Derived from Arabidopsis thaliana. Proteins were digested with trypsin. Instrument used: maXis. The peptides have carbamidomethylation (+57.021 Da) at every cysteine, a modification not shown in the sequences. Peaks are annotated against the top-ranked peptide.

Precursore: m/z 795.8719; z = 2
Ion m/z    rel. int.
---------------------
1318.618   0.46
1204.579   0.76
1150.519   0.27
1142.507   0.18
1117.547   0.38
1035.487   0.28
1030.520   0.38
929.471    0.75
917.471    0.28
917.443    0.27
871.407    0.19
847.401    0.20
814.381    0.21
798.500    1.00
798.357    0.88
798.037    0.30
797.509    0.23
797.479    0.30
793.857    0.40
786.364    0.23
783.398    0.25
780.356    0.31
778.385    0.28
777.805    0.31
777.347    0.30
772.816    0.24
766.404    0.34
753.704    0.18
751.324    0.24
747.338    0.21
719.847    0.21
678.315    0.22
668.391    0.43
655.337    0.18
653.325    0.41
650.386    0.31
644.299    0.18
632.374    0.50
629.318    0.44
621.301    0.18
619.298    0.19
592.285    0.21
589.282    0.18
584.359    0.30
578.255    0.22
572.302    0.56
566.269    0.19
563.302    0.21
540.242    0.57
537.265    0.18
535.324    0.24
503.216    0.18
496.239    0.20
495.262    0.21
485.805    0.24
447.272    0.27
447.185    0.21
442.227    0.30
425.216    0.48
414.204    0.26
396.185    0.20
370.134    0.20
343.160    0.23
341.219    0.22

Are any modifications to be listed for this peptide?
No, there is none to report.

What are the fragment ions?
b4-NH3: 370.134
y3: 425.216
y4: 540.242
y5: 653.325
y6: 766.404
y7: 929.471
y8: 1030.520
y9: 1117.547
y10: 1204.579
y11: 1318.618

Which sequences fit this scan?
1) NSANSSTYLLDSYR, confident, 99%
Likely interfering peptide: EVNVDDSLDTESIR, charge 2, m/z 796.37; its peaks: b3 343.160, b4 442.227, y9 1035.487, y10 1150.519